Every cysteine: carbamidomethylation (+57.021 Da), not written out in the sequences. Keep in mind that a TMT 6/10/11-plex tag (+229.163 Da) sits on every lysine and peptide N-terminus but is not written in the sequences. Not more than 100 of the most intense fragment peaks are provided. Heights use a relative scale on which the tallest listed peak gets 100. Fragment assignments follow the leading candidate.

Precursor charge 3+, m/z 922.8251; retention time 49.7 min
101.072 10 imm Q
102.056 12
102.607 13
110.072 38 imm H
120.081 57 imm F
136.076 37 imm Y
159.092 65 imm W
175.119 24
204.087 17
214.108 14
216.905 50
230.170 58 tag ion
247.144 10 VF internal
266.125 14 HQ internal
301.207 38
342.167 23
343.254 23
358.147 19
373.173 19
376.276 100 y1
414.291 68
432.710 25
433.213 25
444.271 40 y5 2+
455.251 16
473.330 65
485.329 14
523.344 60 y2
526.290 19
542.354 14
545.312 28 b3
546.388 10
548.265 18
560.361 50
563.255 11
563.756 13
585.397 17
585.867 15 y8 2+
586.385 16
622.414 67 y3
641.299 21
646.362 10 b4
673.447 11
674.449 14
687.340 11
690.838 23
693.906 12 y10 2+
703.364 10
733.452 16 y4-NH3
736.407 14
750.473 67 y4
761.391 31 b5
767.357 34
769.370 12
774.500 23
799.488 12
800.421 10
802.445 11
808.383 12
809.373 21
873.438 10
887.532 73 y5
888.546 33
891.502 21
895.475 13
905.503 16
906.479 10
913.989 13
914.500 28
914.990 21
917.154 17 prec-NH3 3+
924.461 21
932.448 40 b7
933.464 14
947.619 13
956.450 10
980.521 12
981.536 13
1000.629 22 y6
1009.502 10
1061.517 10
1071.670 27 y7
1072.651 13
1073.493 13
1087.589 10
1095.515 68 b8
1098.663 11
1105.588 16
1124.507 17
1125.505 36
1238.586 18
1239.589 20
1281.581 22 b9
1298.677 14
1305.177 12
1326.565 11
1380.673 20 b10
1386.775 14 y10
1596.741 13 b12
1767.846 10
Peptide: SIDTDGNYWVTDVALHQVFK, high
Elemental formula: C121[13C]8H194N28[15N]2O37; Theoretical neutral mass: 2765.4430 Da; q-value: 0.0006; From protein: Peptidylglycine alpha-amidating monooxygenase (Pam, P14925); Location: 588-607; Observed mass: 2765.453 Da

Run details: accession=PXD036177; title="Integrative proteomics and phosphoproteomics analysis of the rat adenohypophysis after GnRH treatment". The sample was sourced from Rattus norvegicus. Sample details: material: adenohypophysis; multiplexed conditions: negative control and GnRH (gonadorelin) treated. enzyme=trypsin. For these measurements the instrument was Q Exactive HF and fragmentation was done by HCD.